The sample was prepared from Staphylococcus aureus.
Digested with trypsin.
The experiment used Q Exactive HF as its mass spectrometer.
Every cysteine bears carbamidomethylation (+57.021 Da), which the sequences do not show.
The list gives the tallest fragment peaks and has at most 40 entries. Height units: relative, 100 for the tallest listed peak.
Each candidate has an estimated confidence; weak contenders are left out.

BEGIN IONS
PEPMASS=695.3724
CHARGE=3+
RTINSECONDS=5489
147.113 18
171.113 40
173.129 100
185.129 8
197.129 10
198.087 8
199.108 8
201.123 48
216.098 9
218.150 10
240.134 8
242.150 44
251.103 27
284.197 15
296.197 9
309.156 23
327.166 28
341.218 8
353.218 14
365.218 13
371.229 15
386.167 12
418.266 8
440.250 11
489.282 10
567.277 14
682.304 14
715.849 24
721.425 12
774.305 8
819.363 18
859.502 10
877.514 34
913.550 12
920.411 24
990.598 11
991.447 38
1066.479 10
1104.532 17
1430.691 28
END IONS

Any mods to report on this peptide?
Nope.

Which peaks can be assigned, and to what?
147.113 y1+ +K, 218.150 y2+ +A, 365.218 y3+ +F, 567.277 y5+ +SD, 682.304 y6+ +D, 819.363 y7+ +H, 920.411 y8+ +T, 991.447 y9+ +A, 1104.532 y10+ +I, 1430.691 y13+ +PTQ, 715.849 y13++, 201.123 b2+ +SL, 371.229 b4+ +LG, 296.197 b3-H2O+, 353.218 b4-H2O+, 173.129 a2+, 171.113 LG internal, 185.129 IA internal, 197.129 VP internal, 199.108 PT internal, 242.150 QI internal, 284.197 LLG internal, 309.156 PTQ-H2O internal, 327.166 PTQ internal, 341.218 GIAV internal, 440.250 PTQI internal

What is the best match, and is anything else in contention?
SLLGIAVPTQIATHDSDFAK
Probability: 99%
Other possibilities: n/a

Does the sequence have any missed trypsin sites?
The peptide contains none.

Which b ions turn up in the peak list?
b2 and b4.